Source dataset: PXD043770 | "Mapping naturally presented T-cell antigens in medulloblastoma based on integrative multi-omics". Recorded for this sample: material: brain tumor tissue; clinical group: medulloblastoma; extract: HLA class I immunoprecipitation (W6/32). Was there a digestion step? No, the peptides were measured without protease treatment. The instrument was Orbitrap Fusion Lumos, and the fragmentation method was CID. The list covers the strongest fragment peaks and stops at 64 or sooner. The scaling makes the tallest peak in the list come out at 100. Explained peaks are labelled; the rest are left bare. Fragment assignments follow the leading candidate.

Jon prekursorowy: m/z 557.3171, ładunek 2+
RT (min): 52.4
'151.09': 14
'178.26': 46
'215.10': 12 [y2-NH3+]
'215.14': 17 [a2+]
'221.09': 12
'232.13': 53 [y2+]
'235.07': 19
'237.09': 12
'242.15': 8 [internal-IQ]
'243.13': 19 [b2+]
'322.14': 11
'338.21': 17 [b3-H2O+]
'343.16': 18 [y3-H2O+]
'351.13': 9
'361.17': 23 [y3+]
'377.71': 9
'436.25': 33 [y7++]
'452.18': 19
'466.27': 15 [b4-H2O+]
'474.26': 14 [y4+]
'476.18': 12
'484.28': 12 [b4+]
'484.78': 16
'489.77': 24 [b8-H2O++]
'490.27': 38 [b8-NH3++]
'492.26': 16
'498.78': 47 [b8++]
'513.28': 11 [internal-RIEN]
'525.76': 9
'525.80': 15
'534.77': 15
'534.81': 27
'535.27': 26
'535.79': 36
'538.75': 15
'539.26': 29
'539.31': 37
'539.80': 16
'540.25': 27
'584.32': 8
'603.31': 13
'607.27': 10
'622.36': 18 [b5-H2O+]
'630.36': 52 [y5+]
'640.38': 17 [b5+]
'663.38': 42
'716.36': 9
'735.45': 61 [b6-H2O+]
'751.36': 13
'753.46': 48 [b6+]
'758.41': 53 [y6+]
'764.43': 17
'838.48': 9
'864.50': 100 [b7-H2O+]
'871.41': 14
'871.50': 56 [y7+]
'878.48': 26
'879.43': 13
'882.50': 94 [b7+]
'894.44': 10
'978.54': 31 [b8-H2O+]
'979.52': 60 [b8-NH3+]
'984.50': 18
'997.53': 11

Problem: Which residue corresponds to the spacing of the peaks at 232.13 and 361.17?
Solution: The spacing comes out at 129.04. That corresponds to glutamate (E), residue mass 129.04.

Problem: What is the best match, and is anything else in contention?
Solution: EIIQRIENV - 99%

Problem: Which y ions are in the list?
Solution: y2, y3, y4, y5, y6 and y7.

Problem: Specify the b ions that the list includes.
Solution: b2, b4, b5, b6, b7 and b8.